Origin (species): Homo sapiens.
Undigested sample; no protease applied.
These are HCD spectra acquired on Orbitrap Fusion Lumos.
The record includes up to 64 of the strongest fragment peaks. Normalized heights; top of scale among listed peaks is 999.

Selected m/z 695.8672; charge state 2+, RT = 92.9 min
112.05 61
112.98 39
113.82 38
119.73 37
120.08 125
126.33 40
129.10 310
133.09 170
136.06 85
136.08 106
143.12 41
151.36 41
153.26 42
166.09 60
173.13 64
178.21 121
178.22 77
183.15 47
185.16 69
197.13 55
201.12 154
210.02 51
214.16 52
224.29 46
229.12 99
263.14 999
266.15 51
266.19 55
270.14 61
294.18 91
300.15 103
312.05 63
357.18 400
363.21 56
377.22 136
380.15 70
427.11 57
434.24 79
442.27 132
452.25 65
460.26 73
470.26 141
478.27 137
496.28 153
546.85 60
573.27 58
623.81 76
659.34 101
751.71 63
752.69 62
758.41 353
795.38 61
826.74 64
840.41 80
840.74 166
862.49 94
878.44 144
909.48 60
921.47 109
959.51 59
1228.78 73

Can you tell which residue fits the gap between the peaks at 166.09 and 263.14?
They sit 97.05 apart, and that matches proline (P) (residue mass 97.05).

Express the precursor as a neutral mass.
1389.720 Da, from (m/z − 1.00728) × 2.

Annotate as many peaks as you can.
166.09 [y1 +F]; 263.14 [y2 +P]; 758.41 [y7]; 921.47 [y8 +Y]; 229.12 [b2 +DI]; 300.15 [b3 +A]; 357.18 [b4 +G]; 470.26 [b5 +I]; 452.25 [b5-H2O]; 201.12 [a2]; 442.27 [a5]; 197.13 [PV internal]; 294.18 [PPV internal]; 496.28 [PPVTT internal]; 120.08 [F immonium]; 136.08 [Y immonium]

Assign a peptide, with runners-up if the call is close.
DIAGIYPPVTTPF (secure)